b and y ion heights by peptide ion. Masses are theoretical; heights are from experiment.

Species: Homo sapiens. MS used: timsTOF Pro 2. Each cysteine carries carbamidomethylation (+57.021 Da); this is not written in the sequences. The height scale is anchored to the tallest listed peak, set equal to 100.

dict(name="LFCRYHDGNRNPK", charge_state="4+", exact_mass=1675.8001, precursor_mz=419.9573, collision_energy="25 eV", mz_array=[244.166, 370.681, 400.704, 469.234, 628.353, 660.307, 685.374, 708.831, 800.401, 992.441], intensity_array=[100, 58, 70, 52, 42, 28, 27, 58, 30, 5], assignment=["y2", "b5^2+", "y7^2+", "y8^2+", "y5", "b10^2+", "y6", "y11^2+", "y7", "b7"])

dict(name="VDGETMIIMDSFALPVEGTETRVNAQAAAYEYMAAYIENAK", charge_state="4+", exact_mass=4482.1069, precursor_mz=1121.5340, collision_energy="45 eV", mz_array=[461.235, 574.320, 587.284, 633.255, 733.337, 737.383, 746.339, 808.420, 879.457, 990.463, 1010.498, 1124.047, 1173.561, 1239.092, 1302.604, 1303.627, 1382.648, 1410.628, 1438.694, 1465.667, 1480.708, 1523.712], intensity_array=[49, 62, 64, 100, 36, 65, 38, 50, 52, 31, 39, 49, 5, 39, 40, 31, 35, 38, 39, 24, 44, 41], assignment=["y4", "y5", "y10^2+", "b6", "y12^2+", "y6", "b7", "y7", "y8", "b9", "y9", "y20^2+", "y10", "y22^2+", "y11", "b24^2+", "y25^2+", "b13", "b27^2+", "y12", "y27^2+", "b14"])

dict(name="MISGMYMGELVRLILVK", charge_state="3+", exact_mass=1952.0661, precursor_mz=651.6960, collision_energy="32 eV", mz_array=[359.265, 371.271, 472.349, 541.868, 570.379, 585.433, 635.899, 717.431, 741.535, 782.951, 811.462, 854.978, 911.520, 1139.751, 1212.546], intensity_array=[33, 23, 51, 48, 58, 34, 47, 28, 39, 43, 37, 100, 57, 32, 11], assignment=["y3", "y6^2+", "y4", "y9^2+", "y10^2+", "y5", "y11^2+", "y12^2+", "y6", "y13^2+", "y14^2+", "y15^2+", "y16^2+", "y10", "b11"])

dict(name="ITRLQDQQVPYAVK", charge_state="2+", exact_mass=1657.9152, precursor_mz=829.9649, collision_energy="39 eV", mz_array=[317.218, 484.324, 577.334, 612.383, 676.403, 727.410, 855.468, 932.520, 983.527, 1047.547, 1082.595, 1179.648], intensity_array=[44, 78, 22, 65, 100, 46, 50, 48, 72, 35, 48, 40], assignment=["y3", "b4", "y5", "b5", "y6", "b6", "b7", "y8", "b8", "y9", "b9", "b10"])

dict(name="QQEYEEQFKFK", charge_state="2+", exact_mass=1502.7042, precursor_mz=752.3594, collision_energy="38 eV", mz_array=[386.167, 549.230, 569.345, 697.403, 826.446, 955.488, 1118.552, 1247.594, 1375.653], intensity_array=[63, 69, 98, 80, 49, 89, 100, 88, 63], assignment=["b3", "b4", "y4", "y5", "y6", "y7", "y8", "y9", "y10"])

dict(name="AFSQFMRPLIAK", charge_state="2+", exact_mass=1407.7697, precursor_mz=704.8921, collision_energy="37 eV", mz_array=[306.145, 541.371, 697.472, 712.312, 828.512, 868.413, 975.581, 1078.550, 1103.639, 1190.671, 1191.634, 1262.671], intensity_array=[63, 100, 93, 50, 64, 39, 95, 44, 75, 8, 84, 65], assignment=["b3", "y5", "y6", "b6", "y7", "b7", "y8", "b9", "y9", "y10", "b10", "b11"])

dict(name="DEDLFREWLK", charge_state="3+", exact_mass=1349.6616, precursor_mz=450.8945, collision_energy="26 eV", mz_array=[245.077, 260.197, 360.104, 366.214, 439.748, 496.290, 553.803, 575.319, 618.325, 731.420, 878.488, 905.400], intensity_array=[64, 85, 75, 90, 88, 68, 100, 13, 91, 89, 36, 50], assignment=["b2", "y2", "b3", "y5^2+", "y6^2+", "y7^2+", "y8^2+", "y4", "y9^2+", "y5", "y6", "b7"])

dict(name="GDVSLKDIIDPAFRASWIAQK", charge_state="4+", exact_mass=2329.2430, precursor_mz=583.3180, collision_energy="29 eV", mz_array=[553.809, 589.327, 637.854, 695.367, 715.362, 751.909, 828.446, 865.965, 941.530, 1056.557], intensity_array=[81, 68, 100, 88, 52, 48, 32, 13, 35, 48], assignment=["y9^2+", "y10^2+", "y11^2+", "y12^2+", "b7", "y13^2+", "b8", "y15^2+", "b9", "b10"])